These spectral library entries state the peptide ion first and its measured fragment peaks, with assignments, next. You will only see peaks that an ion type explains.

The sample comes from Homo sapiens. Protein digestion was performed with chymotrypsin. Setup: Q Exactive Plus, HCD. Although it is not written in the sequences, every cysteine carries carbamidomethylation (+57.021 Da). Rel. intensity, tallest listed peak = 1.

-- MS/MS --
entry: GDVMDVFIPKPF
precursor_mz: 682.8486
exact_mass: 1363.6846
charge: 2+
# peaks
1) 104.053 <0.026> = M immonium
2) 120.081 <0.161> = F immonium
3) 166.086 <0.094> = y1+
4) 263.139 <1.000> = y2+
5) 272.124 <0.129> = b3+
6) 339.239 <0.030> = internal-IPK
7) 346.144 <0.058> = internal-DVM
8) 362.172 <0.027> = internal-DVF
9) 488.286 <0.214> = y4+
10) 601.371 <0.048> = y5+
11) 748.440 <0.052> = y6+
12) 962.533 <0.032> = y8+
ID confidence: 99%

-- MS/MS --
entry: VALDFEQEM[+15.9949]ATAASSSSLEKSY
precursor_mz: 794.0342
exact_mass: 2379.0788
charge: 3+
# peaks
1) 102.055 <0.140> = E immonium
2) 120.081 <0.341> = F immonium
3) 136.075 <0.510> = Y immonium
4) 143.118 <0.421> = a2+
5) 171.112 <1.000> = b2+
6) 173.092 <0.127> = internal-AT
7) 182.081 <0.642> = y1+
8) 201.123 <0.171> = internal-SL
9) 229.118 <0.127> = internal-LD
10) 240.134 <0.414> = internal-EK-H2O
11) 258.109 <0.121> = internal-EQ
12) 258.145 <0.131> = internal-EK
13) 269.113 <0.359> = y2+
14) 284.196 <0.230> = b3+
15) 300.155 <0.145> = internal-ALD
16) 330.166 <0.114> = internal-SLE
17) 397.208 <0.565> = y3+
18) 399.225 <0.315> = b4+
19) 526.254 <0.295> = y4+
20) 546.296 <0.195> = b5+
21) 639.337 <0.173> = y5+
22) 675.342 <0.174> = b6+
23) 726.370 <0.252> = y6+
24) 803.388 <0.136> = b7+
25) 813.398 <0.289> = y7+
26) 900.430 <0.342> = y8+
27) 969.440 <0.121> = y9-H2O+
28) 987.461 <0.516> = y9+
29) 1058.496 <0.503> = y10+
30) 1079.459 <0.144> = b9+
31) 1129.537 <0.261> = y11+
32) 1150.498 <0.111> = b10+
33) 1233.542 <0.183> = b11-H2O+
34) 1234.523 <0.124> = b11-NH3+
ID confidence: 99%

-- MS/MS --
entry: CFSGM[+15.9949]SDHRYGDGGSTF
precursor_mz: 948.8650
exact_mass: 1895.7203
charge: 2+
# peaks
1) 120.081 <0.053> = F immonium
2) 133.043 <0.076> = a1+
3) 166.086 <0.047> = y1+
4) 267.134 <0.080> = y2+
5) 280.111 <0.452> = a2+
6) 308.105 <0.202> = b2+
7) 395.137 <0.113> = b3+
8) 715.263 <0.178> = b12++
9) 751.797 <0.043> = y14++
10) 763.312 <0.093> = y15-CH4SO++
11) 786.313 <0.040> = y15-H2O++
12) 795.315 <0.135> = y15++
13) 801.257 <0.039> = b7+
14) 803.314 <0.058> = y8+
15) 806.794 <0.052> = b15-H2O++
16) 815.799 <0.082> = b15++
17) 857.309 <0.081> = b16-H2O++
18) 866.325 <0.065> = b16++
19) 916.866 <1.000> = prec-CH4SO++
20) 938.309 <0.042> = b8+
21) 939.854 <0.181> = prec-H2O++
22) 959.417 <0.148> = y9+
23) 1030.417 <0.051> = b9-CH4SO+
24) 1094.408 <0.048> = b9+
25) 1096.479 <0.284> = y10+
26) 1298.541 <0.120> = y12+
27) 1438.598 <0.080> = y14-CH4SO+
28) 1525.625 <0.104> = y15-CH4SO+
29) 1589.624 <0.075> = y15+
ID confidence: 99%

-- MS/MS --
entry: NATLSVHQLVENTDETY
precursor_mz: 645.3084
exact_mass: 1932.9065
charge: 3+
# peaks
1) 101.071 <0.069> = Q immonium
2) 102.055 <0.161> = E immonium
3) 110.071 <0.069> = H immonium
4) 136.076 <0.620> = Y immonium
5) 158.092 <0.371> = a2+
6) 173.128 <0.063> = internal-LS-CO
7) 182.081 <1.000> = y1+
8) 186.087 <0.303> = b2+
9) 187.144 <0.076> = internal-TL-CO
10) 201.122 <0.082> = internal-LS
11) 215.138 <0.068> = internal-TL
12) 216.097 <0.103> = internal-NT
13) 217.081 <0.098> = internal-TD
14) 226.082 <0.062> = internal-EN-H2O
15) 244.092 <0.054> = internal-EN
16) 245.077 <0.124> = internal-DE
17) 265.118 <0.070> = y2-H2O+
18) 269.124 <0.167> = b3-H2O+
19) 283.128 <0.496> = y2+
20) 287.134 <0.110> = b3+
21) 328.114 <0.067> = internal-TDE-H2O
22) 346.123 <0.133> = internal-TDE
23) 382.207 <0.058> = b4-H2O+
24) 460.167 <0.059> = internal-ENTD
25) 478.277 <0.052> = internal-VHQL
26) 851.433 <0.066> = b8+
27) 964.519 <0.132> = b9+
28) 1063.590 <0.168> = b10+
29) 1192.630 <0.122> = b11+
ID confidence: 99%